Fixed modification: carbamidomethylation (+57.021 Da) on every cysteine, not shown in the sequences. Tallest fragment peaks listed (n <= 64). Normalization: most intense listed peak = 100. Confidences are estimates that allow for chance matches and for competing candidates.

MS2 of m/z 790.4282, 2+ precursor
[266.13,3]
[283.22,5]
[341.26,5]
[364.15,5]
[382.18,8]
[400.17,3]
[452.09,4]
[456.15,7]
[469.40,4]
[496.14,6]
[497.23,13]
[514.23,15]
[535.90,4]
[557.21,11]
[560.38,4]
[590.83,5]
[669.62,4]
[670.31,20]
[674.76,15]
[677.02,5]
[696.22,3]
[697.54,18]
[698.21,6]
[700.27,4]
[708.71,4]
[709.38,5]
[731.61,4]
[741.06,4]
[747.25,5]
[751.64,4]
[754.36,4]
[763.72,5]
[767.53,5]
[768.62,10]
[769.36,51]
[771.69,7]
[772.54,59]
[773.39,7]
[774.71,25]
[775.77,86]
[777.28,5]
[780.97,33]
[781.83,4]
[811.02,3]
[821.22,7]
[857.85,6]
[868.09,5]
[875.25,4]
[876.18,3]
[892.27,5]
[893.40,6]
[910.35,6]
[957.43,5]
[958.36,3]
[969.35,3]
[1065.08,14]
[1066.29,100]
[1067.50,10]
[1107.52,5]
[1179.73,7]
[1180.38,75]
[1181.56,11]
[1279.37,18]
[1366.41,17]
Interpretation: VNSVNPTVVLTDMGK(+6.02) (confidence 0.99)
Monoisotopic mass: 1578.8383 Da; Precursor mass error: +2.3 ppm; Intensity explained: 49%; Cleavages seen: 7 of 14; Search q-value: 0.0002
Peak assignments: 283.22: b3-H2O+, 341.26: y3+, 382.18: b4-H2O+, 400.17: b4+, 456.15: y4+, 496.14: b5-H2O+, 497.23: b5-NH3+, 514.23: b5+, 557.21: y5+, 590.83: y11++, 670.31: y6+, 674.76: y13-H2O++, 769.36: y7+, 780.97: parent-H2O++, 893.40: b9-NH3+, 910.35: b9+, 1066.29: y10+, 1107.52: b11-NH3+, 1180.38: y11+, 1181.56: y11+ iso1

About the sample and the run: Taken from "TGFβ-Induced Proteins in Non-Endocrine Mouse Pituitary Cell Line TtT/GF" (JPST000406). Sample source (organism): Mus musculus. Experimental condition: strain: TtT/GF; material: cultured cells; silac mix: vehicle (light) and SB431542 TGFβ receptor I inhibitor (heavy); fraction: fraction 10. The peptides result from digestion with trypsin. The instrument in this experiment was LTQ Orbitrap. The fragment scans are low resolution (about ±0.5 m/z).